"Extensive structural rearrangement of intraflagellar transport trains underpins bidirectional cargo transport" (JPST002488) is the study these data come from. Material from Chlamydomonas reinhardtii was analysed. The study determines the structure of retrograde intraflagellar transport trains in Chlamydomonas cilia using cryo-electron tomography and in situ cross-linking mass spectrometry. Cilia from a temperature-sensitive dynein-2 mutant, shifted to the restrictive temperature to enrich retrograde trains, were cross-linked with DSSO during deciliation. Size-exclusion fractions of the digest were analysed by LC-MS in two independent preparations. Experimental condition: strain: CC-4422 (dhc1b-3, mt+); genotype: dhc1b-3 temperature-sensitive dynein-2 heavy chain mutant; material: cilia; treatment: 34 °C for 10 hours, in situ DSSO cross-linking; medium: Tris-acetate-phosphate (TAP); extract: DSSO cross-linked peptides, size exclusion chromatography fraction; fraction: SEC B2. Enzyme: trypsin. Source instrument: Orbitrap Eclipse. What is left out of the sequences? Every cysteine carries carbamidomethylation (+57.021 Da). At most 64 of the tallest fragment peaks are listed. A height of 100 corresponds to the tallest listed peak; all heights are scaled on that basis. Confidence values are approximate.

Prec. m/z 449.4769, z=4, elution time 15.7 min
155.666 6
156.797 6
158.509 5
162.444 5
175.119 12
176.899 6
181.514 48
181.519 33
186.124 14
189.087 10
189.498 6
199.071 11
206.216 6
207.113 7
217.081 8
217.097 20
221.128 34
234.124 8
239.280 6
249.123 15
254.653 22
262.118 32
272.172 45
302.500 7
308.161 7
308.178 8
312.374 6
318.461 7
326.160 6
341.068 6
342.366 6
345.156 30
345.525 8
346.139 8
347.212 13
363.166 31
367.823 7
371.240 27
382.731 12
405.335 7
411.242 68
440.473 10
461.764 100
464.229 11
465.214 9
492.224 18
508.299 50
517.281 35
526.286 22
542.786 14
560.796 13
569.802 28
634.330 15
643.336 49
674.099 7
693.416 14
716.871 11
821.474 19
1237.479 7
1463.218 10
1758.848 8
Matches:
1) FNTFFSETGAGKHVPR 99%
PTMs: none | Elemental formula: C82H119N23O23 | Cleavage: one end was not made by the enzyme | Order not shown by the fragments: F1-N2, G11-K12
Peak annotations: 175.119 (y1), 186.124 (y3++), 189.087 (int(SE-CO)), 199.071 (int(SE-H2O)), 217.081 (int(SE)), 221.128 (int(TF-CO)), 234.124 (a2), 249.123 (int(TF)), 254.653 (y4++), 262.118 (b2), 272.172 (y2), 308.178 (y9+++), 345.156 (b3-H2O), 346.139 (b3-NH3), 347.212 (y6++), 363.166 (b3), 371.240 (y3), 382.731 (y7++), 411.242 (y8++), 461.764 (y9++), 492.224 (b4-H2O), 508.299 (y4), 517.281 (y10-H2O++), 526.286 (y10++), 560.796 (y11-H2O++), 569.802 (y11++), 634.330 (y12-H2O++), 643.336 (y12++), 693.416 (y6), 716.871 (y13++), 821.474 (y8)